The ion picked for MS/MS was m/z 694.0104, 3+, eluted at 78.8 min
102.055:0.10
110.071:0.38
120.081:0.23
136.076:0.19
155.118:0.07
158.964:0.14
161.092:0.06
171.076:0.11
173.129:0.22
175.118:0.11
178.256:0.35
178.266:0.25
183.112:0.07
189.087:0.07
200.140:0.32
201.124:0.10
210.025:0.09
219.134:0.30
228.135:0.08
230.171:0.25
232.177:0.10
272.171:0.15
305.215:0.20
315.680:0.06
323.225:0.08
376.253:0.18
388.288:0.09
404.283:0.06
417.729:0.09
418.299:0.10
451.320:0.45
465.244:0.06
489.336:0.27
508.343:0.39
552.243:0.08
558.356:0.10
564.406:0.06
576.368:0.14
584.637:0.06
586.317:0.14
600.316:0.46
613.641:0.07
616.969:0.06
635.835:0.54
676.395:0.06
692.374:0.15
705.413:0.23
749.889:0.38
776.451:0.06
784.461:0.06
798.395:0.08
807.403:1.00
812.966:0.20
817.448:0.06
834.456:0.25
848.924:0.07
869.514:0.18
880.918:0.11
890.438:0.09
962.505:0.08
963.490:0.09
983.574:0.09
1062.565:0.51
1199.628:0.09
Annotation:
ion	m/z
b12^2+	807.40
b9^2+	635.84
b7	1062.57
b8^2+	600.32
b11^2+	749.89
imm. H	110.07
y2	219.13
b2	489.34
b5	834.46
b4	705.41
cleaved tag	305.22
b1	376.25
b10^2+	692.37
b3	576.37
b13^2+	880.92
internal TS-18	171.08
imm. E	102.06
y2-18	201.12
b3-18	558.36
b8	1199.63
b12-18^2+	798.40
internal TS	189.09
internal TS-28	161.09
Assignment: (tmtpro)-AISEELDHALN(deam)DM(ox)TSI
Certainty: 0.99
Elemental formula: C81[13C]7H143N19[15N]2O34S | Calculated monoisotopic mass: 2079.0003 Da | Precursor error: +4.4 ppm | Explained intensity: 51% | Backbone bonds with an ion: 13 of 15 | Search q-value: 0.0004 | Protein: Tropomyosin alpha-1 chain (Tpm1, P58771) | Residues: 269-284 | Organism: Mus musculus | Order not fixed by the main ion series: L6-D7, S15-I16

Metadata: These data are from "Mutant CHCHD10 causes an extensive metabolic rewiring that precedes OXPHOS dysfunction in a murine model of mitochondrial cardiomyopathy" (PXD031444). The origin of the sample is Mus musculus. Sample details: material: heart. Peptides were produced with trypsin as the protease. Instrument: Orbitrap Fusion Lumos (fragmentation by HCD).